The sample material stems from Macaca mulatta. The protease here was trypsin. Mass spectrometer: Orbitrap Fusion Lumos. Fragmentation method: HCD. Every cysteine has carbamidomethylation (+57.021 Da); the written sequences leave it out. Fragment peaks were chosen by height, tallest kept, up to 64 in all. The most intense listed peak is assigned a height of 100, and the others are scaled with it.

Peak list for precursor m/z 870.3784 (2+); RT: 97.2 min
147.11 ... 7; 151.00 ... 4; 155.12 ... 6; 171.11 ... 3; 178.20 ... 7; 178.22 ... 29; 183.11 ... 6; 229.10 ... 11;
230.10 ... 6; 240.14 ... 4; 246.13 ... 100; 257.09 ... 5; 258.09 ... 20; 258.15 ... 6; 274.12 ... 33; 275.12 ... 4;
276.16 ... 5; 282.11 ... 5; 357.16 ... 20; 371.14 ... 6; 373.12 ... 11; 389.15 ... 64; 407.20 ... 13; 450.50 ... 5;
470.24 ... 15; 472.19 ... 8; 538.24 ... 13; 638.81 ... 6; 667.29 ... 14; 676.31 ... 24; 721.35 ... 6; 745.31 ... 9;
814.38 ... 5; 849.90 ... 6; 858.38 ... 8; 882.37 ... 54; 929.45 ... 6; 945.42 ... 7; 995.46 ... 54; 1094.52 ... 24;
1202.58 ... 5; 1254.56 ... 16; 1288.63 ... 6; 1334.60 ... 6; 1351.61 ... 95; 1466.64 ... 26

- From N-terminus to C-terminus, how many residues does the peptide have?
  It contains 14 residues.

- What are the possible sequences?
  CLDPCVISQEMMEK
P(correct): 99%

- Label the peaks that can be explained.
  246.13: a2; 1351.61: y11; 389.15: b3; 995.46: y8; 882.37: y7; 274.12: b2; 1466.64: y12; 1094.52: y9; 676.31: y11++; 357.16: internal PCV; 258.09: internal PC; 1254.56: y10; 470.24: internal PCVI; 667.29: y5; 538.24: y4; 407.20: y3; 373.12: internal DPC; 745.31: b6; 472.19: internal DPCV; 858.38: b7; 147.11: y1; 945.42: b8; 230.10: internal PC-CO; 258.15: y2-H2O; 371.14: b3-H2O; 276.16: y2

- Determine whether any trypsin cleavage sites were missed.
  None were missed.